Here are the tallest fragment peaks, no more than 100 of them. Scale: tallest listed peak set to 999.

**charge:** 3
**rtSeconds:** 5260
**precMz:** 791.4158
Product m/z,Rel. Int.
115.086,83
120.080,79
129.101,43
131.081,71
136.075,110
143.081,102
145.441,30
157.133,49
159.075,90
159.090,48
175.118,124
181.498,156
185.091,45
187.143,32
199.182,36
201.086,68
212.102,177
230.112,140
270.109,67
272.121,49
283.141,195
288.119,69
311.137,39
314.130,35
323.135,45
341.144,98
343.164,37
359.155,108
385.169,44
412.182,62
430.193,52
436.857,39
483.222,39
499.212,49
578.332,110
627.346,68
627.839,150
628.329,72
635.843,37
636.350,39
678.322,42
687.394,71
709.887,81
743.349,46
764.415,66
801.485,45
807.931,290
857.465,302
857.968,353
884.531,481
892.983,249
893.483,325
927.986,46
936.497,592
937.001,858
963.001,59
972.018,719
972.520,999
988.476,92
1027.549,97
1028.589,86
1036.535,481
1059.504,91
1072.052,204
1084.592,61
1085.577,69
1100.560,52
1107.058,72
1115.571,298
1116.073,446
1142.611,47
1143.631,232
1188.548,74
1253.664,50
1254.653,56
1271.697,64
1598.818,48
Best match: AASAEASAVSSAVDRDPSLWLLR (99%)
Mods: none
Monoisotopic mass: 2371.2132 Da
Precursor error: +5.2 ppm
Intensity explained: 78%
Bonds covered: 13 of 22
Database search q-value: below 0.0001
From protein: G protein gamma domain-containing protein (TGME49_252880, S8FDT0)
Species: Toxoplasma gondii
Measured neutral mass: 2371.226 Da
Stretches of unproven order: S11-V13, R15-D16, P17-L22
Matched peaks: y18++ M+1 (972.520); y17++ M+1 (937.001); y18++ (972.018); y17++ (936.497); y7 (884.531); y19++ (1036.535); y21++ M+1 (1116.073); y15++ M+1 (857.968); y16++ M+1 (893.483); y15++ (857.465); y21++ (1115.571); y14++ (807.931); y16++ (892.983); y20++ (1072.052); b4-H2O (283.141); b3-H2O (212.102); b3 (230.112); y1 (175.118); y9++ (578.332); internal-ASAE (359.155); b2 (143.081); internal-AS (159.075); a2 (115.086); y21-NH3++ (1107.058); internal-AS-CO (131.081); internal-SAE (288.119); internal-AE (201.086); internal-SAE-H2O (270.109); y13++ (764.415); b5-H2O (412.182); y18-H2O++ (963.001); b5 (430.193); y10-NH3 (1253.664); internal-AEA (272.121); immonium W (159.090); y17-NH3++ (927.986); internal-PS (185.091); b15-H2O++ (678.322); y10++ M+1 (636.350); b6-H2O (483.222); y10++ (635.843)

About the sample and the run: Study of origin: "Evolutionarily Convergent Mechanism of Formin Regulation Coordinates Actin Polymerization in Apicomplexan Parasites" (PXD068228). Source organism: Toxoplasma gondii ME49. Protein digestion was performed with trypsin. Run on Orbitrap Eclipse.